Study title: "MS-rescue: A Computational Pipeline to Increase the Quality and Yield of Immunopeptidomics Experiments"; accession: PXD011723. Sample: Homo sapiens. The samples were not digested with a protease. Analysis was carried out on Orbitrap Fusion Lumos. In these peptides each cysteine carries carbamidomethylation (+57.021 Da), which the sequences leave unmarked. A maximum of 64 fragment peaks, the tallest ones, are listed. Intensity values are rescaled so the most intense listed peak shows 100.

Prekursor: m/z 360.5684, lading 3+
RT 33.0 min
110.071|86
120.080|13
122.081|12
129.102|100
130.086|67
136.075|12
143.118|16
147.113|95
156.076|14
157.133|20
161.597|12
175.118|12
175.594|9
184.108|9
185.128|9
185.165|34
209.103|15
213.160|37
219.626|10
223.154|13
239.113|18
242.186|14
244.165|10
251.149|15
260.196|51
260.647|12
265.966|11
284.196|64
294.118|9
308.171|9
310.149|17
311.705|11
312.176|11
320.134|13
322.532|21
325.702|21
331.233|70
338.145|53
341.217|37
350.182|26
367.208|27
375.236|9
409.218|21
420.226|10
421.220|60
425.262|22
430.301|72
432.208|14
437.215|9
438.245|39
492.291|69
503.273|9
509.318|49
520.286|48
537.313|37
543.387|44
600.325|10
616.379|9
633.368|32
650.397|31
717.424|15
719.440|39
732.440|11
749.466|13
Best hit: KTHAVLVALK, confident
Modified residues: none
Theoretical neutral mass: 1078.6863 Da
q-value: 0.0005
Source protein: Proteasome subunit alpha type-1 (PSMA1, P25786)
Protein's organism: Homo sapiens
Observed mass: 1078.683 Da
Order taken from the database: K1-H3
What each peak is: 129.102 y1-H2O; 147.113 y1; 110.071 Imm-H; 430.301 y4; 331.233 y3; 130.086 y1-NH3; 284.196 internal-AVL; 421.220 b4-NH3; 260.196 y2; 509.318 a5; 520.286 b5-NH3; 543.387 y5; 438.245 b4; 213.160 internal-VL; 537.313 b5; 185.165 internal-VL-CO; 633.368 b6-NH3; 650.397 b6; 367.208 b3; 350.182 b3-NH3; 325.702 b6(2+); 409.218 internal-THAV; 157.133 internal-AL-CO; 239.113 internal-TH; 310.149 internal-THA; 209.103 internal-HA; 242.186 y2-H2O; 749.466 b7; 260.647 b5-NH3(2+); 732.440 b7-NH3; 219.626 b4(2+); 175.594 b3-NH3(2+); 185.128 internal-AL; 375.236 b7(2+); 308.171 internal-HAV; 184.108 b3(2+)